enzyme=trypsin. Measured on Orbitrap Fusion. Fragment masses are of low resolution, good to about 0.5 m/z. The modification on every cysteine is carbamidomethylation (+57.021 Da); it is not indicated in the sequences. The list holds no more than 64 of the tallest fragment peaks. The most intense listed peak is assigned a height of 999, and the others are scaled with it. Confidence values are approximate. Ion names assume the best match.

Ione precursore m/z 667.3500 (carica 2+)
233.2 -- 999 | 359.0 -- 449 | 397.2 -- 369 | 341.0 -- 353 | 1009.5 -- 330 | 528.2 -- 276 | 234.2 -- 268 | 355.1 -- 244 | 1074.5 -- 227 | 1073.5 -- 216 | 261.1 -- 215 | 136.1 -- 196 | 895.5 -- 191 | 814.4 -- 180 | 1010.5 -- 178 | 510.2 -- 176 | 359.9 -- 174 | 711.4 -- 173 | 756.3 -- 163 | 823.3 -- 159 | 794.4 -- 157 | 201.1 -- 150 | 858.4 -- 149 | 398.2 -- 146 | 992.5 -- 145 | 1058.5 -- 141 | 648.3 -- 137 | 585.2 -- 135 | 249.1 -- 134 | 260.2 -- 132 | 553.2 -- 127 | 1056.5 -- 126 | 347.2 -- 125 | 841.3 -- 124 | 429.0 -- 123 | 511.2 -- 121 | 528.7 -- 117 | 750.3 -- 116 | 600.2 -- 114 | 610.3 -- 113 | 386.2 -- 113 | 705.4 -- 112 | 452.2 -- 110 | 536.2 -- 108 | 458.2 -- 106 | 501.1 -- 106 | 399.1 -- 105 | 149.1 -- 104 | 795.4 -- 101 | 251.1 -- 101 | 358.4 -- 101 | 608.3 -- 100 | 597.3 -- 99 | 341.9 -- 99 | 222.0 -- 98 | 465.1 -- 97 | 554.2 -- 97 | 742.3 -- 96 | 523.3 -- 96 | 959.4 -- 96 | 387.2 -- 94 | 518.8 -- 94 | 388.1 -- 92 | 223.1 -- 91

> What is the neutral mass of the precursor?
Take the m/z, subtract 1.00728, multiply what remains by 2, and you get 1332.685 Da.

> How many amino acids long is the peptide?
The peptide has 11 residues.

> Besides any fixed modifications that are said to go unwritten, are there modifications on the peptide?
Yes: oxidation on M5.

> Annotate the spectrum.
260.2 is y2, 397.2 is y3, 711.4 is y6, 858.4 is y7, 959.4 is y8, 1073.5 is y9, 261.1 is b2, 1074.5 is b9, 458.2 is b4-18, 233.2 is a2, 347.2 is a3, 1056.5 is b9-18 or y9-17

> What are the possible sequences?
FINTM[Oxidation]SNIHLK (very high)